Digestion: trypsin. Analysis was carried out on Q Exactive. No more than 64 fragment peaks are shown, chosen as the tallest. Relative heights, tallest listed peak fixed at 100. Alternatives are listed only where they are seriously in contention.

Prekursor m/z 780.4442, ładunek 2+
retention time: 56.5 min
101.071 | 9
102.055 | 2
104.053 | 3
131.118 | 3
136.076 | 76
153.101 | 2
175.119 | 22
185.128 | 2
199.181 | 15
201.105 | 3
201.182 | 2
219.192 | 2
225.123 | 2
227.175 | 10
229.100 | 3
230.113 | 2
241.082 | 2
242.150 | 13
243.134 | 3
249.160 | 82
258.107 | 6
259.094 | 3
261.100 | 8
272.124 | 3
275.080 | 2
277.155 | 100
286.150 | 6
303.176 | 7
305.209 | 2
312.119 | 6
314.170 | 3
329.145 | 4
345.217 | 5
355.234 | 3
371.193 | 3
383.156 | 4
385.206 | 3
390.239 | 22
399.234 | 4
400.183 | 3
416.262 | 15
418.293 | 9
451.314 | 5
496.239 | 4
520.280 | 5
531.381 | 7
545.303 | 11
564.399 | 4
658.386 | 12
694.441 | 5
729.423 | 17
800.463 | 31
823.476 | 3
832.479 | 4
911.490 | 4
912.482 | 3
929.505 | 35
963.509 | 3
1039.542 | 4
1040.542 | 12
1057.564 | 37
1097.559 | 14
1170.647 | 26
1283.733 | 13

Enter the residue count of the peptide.
The peptide is 13 residues long.

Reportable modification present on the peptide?
None to report.

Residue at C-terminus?
R, arginine.

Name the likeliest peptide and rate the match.
YLLLQEAALELQR
Probability correct: 99%
Other possibilities: none

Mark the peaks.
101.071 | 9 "immonium Q"
102.055 | 2 "immonium E"
104.053 | 3 "unassigned"
131.118 | 3 "unassigned"
136.076 | 76 "immonium Y"
153.101 | 2 "unassigned"
175.119 | 22 "y1"
185.128 | 2 "internal AL"
199.181 | 15 "internal LL-CO"
201.105 | 3 "unassigned"
201.182 | 2 "unassigned"
219.192 | 2 "unassigned"
225.123 | 2 "internal LE-H2O"
227.175 | 10 "internal LL"
229.100 | 3 "unassigned"
230.113 | 2 "internal QE-CO"
241.082 | 2 "unassigned"
242.150 | 13 "internal LQ"
243.134 | 3 "internal LE"
249.160 | 82 "a2"
258.107 | 6 "internal QE"
259.094 | 3 "unassigned"
261.100 | 8 "unassigned"
272.124 | 3 "internal EAA"
275.080 | 2 "unassigned"
277.155 | 100 "b2"
286.150 | 6 "y2-NH3"
303.176 | 7 "y2"
305.209 | 2 "unassigned"
312.119 | 6 "unassigned"
314.170 | 3 "internal ALE"
329.145 | 4 "internal QEA"
345.217 | 5 "unassigned"
355.234 | 3 "internal LLQ"
371.193 | 3 "internal LQE"
383.156 | 4 "unassigned"
385.206 | 3 "internal EAAL"
390.239 | 22 "b3"
399.234 | 4 "y3-NH3"
400.183 | 3 "internal QEAA"
416.262 | 15 "y3"
418.293 | 9 "unassigned"
451.314 | 5 "unassigned"
496.239 | 4 "unassigned"
520.280 | 5 "y9-H2O++"
531.381 | 7 "unassigned"
545.303 | 11 "y4"
564.399 | 4 "unassigned"
658.386 | 12 "y5"
694.441 | 5 "unassigned"
729.423 | 17 "y6"
800.463 | 31 "y7"
823.476 | 3 "unassigned"
832.479 | 4 "unassigned"
911.490 | 4 "y8-H2O"
912.482 | 3 "y8-NH3"
929.505 | 35 "y8"
963.509 | 3 "unassigned"
1039.542 | 4 "unassigned"
1040.542 | 12 "y9-NH3"
1057.564 | 37 "y9"
1097.559 | 14 "unassigned"
1170.647 | 26 "y10"
1283.733 | 13 "y11"